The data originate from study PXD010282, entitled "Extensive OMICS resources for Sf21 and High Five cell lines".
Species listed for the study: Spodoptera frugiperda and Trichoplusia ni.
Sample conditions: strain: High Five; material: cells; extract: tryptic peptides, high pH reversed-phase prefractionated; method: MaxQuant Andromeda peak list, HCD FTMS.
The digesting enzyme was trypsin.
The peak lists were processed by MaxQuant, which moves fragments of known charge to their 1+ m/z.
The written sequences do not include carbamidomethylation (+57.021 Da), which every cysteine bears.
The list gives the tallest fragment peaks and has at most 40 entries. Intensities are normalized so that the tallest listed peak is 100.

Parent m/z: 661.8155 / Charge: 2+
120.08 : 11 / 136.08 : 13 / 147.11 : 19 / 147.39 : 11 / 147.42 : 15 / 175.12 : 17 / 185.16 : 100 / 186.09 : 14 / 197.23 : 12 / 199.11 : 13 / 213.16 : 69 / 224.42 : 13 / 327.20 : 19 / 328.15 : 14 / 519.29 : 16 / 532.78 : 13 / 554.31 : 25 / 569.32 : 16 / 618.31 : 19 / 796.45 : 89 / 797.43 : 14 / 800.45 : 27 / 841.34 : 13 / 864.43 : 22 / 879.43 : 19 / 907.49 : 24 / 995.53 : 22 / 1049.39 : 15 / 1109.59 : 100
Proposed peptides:
- TPEMFVGPAAM[Oxidation]R (confidence 90%)
Modified residues: oxidation on M11
Elemental formula: C57H91N15O17S2
Calculated mass: 1321.6159 Da
Bond coverage: 5 of 11
Peak labels:
* 175.12 = y(1)
* 618.31 = y(6)
* 864.43 = y(8)
* 199.11 = b(2)
* 328.15 = b(3)
* 554.31 = y(6)-64
* 800.45 = y(8)-64
* 120.08 = immonium F